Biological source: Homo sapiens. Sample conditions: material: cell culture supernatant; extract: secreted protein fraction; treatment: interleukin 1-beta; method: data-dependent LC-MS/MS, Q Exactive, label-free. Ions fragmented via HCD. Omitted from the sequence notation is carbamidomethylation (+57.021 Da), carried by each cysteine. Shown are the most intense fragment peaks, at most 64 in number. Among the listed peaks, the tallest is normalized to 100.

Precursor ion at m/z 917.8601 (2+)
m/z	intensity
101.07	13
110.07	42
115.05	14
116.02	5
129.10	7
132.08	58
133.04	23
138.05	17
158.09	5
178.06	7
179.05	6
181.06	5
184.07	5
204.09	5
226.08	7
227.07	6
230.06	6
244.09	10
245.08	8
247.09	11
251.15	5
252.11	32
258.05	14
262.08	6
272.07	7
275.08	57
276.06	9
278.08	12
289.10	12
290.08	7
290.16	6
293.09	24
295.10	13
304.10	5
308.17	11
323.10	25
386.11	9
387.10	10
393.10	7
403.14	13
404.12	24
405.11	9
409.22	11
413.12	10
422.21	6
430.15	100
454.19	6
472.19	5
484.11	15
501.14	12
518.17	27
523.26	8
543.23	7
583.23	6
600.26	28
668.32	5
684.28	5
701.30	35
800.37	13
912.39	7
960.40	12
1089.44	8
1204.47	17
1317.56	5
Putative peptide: NCQDIDECVTGIHNC
P(correct): 99%
Not ruled out: none found
Modified residues: only the fixed ones | Molecular formula: C70H111N23O29S3 | Monoisotopic mass: 1833.7080 Da | Mass error: -1.3 ppm | Share of listed intensity explained: 72% | Measured neutral mass: 1833.706 Da | Order taken from the database: N1-C2
Annotated peaks: 179.05 = y1, 293.09 = y2, 430.15 = y3, 543.23 = y4, 600.26 = y5, 701.30 = y6, 800.37 = y7, 960.40 = y8, 1089.44 = y9, 1204.47 = y10, 1317.56 = y11, 275.08 = b2, 403.14 = b3, 518.17 = b4, 413.12 = y3-17, 583.23 = y5-17, 684.28 = y6-17, 472.19 = y8-17(2+), 258.05 = b2-17, 386.11 = b3-17, 501.14 = b4-17, 247.09 = a2, 227.07 = int(DE-18), 244.09 = int(QD), 245.08 = int(DE), 251.15 = int(IH), 252.11 = int(HN), 262.08 = int(EC-28), 272.07 = int(EC-18), 289.10 = int(CQ), 290.08 = int(EC), 308.17 = int(GIH), 387.10 = int(DEC-18), 404.12 = int(CQD), 405.11 = int(DEC), 409.22 = int(TGIH), 422.21 = int(GIHN), 101.07 = imm. Q, 110.07 = imm. H, 133.04 = imm. C(cam)